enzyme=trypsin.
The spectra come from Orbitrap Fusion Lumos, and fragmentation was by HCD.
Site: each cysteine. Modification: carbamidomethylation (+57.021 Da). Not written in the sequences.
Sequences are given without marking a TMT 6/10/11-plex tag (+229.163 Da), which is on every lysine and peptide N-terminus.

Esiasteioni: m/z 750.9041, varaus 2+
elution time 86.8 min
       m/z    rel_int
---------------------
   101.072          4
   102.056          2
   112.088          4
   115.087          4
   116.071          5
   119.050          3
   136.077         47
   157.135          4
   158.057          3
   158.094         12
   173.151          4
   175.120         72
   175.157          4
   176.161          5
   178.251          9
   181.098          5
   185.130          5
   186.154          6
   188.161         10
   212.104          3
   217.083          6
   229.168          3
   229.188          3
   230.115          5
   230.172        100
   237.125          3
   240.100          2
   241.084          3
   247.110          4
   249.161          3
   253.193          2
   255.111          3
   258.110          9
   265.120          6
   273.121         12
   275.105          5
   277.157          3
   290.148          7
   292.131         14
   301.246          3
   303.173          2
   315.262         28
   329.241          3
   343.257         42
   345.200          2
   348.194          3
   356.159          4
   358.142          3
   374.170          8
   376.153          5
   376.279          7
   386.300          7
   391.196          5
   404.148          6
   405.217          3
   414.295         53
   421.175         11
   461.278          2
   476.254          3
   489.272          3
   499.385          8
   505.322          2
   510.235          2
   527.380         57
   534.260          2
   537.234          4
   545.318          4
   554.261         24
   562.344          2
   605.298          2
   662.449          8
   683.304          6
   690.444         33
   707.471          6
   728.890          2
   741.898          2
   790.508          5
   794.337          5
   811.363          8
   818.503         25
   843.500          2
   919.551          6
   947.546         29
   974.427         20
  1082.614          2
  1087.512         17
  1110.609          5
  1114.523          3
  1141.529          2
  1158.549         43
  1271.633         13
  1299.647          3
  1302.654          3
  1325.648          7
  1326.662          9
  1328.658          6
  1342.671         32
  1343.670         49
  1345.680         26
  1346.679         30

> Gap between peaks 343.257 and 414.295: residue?
The peaks are 71.038 apart, matching alanine (A) with residue mass 71.037.

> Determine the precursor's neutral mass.
The neutral mass is 1499.794 Da, from (m/z − 1.00728) × 2.

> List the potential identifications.
LALYQEYTDR (99%)

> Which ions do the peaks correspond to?
101.072	Imm-Q
102.056	Imm-E
112.088	Imm-R-NH3
136.077	Imm-Y
157.135	int AL-CO
158.094	y1-NH3
175.120	y1
185.130	int AL
217.083	int TD
230.115	int QE-CO
230.172	whole tag
237.125	int YT-CO
240.100	int QE-H2O
247.110	int YT-H2O
249.161	int LY-CO
258.110	int QE
265.120	int YT
273.121	y2-NH3
277.157	int LY
290.148	y2
292.131	int YQ
315.262	a1
343.257	b1
348.194	int ALY
374.170	y3-NH3
386.300	a2
391.196	y3
405.217	int LYQ
414.295	b2
421.175	int YQE
476.254	int ALYQ
499.385	a3
527.380	b3
534.260	int LYQE
537.234	y4-NH3
554.261	y4
662.449	a4
683.304	y5
690.444	b4
741.898	precursor-H2O++
790.508	a5
794.337	y6-NH3
811.363	y6
818.503	b5
919.551	a6
947.546	b6
974.427	y7
1082.614	a7
1087.512	y8
1110.609	b7
1141.529	y9-NH3
1158.549	y9

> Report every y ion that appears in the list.
y1, y2, y3, y4, y5, y6, y7, y8 and y9.

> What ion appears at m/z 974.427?
m/z 974.427 = y7; the last 7 residues (YQEYTDR), charge 1+.